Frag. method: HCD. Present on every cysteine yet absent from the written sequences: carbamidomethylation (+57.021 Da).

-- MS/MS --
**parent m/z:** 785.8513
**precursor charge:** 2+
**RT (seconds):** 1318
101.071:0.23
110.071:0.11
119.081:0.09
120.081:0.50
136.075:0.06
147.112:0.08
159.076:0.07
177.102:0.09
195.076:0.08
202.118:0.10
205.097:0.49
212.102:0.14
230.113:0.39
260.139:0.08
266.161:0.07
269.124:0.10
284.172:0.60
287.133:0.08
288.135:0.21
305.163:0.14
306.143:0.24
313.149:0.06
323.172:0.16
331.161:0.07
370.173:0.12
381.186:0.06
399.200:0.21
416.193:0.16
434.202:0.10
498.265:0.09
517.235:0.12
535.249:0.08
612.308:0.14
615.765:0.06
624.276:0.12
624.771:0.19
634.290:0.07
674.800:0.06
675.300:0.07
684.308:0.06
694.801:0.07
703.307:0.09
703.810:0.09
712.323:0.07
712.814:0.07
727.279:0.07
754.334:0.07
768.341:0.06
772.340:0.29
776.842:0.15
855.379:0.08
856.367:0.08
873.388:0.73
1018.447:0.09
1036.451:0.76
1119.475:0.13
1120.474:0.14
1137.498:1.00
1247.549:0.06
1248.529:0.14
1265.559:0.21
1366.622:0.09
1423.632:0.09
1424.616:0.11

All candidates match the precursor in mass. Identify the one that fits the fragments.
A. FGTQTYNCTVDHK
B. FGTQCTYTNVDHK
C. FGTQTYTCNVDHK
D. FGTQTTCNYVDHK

Final answer: C, FGTQTYTCNVDHK. Matched fragment ions of the b and y series: 16 for A, 14 for B, 18 for C and 15 for D.

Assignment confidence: 99%
Peak assignments:
Q immonium	101.071
H immonium	110.071
F immonium	120.081
Y immonium	136.075
y1	147.112
internal-GT	159.076
a2	177.102
internal-TQ-CO	202.118
b2	205.097
internal-TQ-H2O	212.102
internal-TQ	230.113
y2-H2O	266.161
internal-GTQ-H2O	269.124
y2	284.172
internal-GTQ	287.133
b3-H2O	288.135
b3	306.143
internal-TQT-H2O	313.149
internal-TQT	331.161
y3-H2O	381.186
y3	399.200
b4-H2O	416.193
b4	434.202
y4	498.265
b5-H2O	517.235
b5	535.249
y5	612.308
y10-H2O^2	624.276
y10-NH3^2	624.771
y11-H2O^2	674.800
y11-NH3^2	675.300
y12-H2O^2	703.307
y12-NH3^2	703.810
y12^2	712.323
y6-H2O	754.334
y6	772.340
prec-H2O^2	776.842
y7-H2O	855.379
y7-NH3	856.367
y7	873.388
y8-H2O	1018.447
y8	1036.451
y9-H2O	1119.475
y9-NH3	1120.474
y9	1137.498
y10-H2O	1247.549
y10-NH3	1248.529
y10	1265.559
y11	1366.622
y12	1423.632
b12	1424.616